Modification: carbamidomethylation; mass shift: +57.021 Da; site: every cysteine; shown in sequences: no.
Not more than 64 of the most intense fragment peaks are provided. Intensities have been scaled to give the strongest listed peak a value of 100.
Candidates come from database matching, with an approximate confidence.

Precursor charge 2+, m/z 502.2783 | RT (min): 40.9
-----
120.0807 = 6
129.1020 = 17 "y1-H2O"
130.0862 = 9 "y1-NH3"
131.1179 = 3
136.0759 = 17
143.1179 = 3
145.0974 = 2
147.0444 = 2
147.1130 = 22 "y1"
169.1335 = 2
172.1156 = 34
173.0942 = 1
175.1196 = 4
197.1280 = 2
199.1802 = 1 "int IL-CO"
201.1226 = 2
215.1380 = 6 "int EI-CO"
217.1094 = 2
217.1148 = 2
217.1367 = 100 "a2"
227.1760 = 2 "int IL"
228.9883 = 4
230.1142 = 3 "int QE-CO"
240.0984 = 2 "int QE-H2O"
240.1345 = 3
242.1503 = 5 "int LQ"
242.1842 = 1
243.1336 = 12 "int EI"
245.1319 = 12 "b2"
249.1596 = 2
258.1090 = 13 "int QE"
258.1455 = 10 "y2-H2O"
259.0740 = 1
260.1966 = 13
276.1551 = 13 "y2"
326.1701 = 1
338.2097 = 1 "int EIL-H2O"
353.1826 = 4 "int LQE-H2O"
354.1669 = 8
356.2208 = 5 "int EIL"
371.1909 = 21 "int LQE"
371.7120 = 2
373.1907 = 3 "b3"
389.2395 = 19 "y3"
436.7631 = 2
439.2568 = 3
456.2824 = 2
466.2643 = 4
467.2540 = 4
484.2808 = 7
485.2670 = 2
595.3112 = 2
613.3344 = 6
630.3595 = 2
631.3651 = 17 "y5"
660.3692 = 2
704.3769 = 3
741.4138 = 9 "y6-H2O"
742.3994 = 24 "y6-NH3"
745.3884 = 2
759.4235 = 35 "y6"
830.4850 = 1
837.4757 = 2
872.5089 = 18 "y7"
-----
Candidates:
* MLQEILEK - confident
Modifications: none
Molecular formula: C44H78N10O14S
Theoretical neutral mass: 1002.5420 Da
Error: +0.1 ppm
Intensity explained: 71%
Order not fixed by the main ion series: E4-I5

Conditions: The enzyme used for digestion was trypsin. Fragmentation was carried out by HCD, with Orbitrap Exploris 480 as the instrument.